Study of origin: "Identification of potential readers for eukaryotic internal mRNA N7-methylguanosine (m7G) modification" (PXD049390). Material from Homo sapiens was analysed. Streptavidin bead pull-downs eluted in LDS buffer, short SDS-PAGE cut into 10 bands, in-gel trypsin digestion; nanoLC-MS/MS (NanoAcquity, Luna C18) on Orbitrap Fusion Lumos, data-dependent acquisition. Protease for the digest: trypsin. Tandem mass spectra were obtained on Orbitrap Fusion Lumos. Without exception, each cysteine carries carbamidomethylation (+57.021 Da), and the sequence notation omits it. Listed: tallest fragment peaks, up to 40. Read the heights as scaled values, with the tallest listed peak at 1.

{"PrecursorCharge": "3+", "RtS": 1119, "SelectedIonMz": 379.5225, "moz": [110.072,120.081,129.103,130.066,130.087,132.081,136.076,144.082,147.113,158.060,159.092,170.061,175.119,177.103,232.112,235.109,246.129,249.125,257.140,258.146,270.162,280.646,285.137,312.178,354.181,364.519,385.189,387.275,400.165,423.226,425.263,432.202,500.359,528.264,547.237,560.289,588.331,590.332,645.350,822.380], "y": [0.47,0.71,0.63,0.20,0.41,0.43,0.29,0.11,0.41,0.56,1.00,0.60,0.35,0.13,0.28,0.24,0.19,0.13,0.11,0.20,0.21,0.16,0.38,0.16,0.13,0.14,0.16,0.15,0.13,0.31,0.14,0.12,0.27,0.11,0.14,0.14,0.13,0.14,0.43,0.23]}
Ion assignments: Imm-H = 110.072; Imm-F = 120.081; y1-H2O = 129.103; y1-NH3 = 130.087; y1 = 147.113; Imm-W = 159.092; y2-H2O = 258.146; y4^2 = 280.646; y5^2 = 354.181; internal-DFH = 400.165; y3 = 423.226; internal-FHF = 432.202; y4 = 560.289; y6 = 822.380
Sequence: WKDFHFEK
ID confidence: 99%
Runners-up: nothing close
Mods: none
Monoisotopic mass: 1135.5451 Da
Precursor mass error: +0.5 ppm
Share of listed intensity explained: 45%
Observed mass: 1135.546 Da
Residues the ladder does not order: W1-K2, F6-E7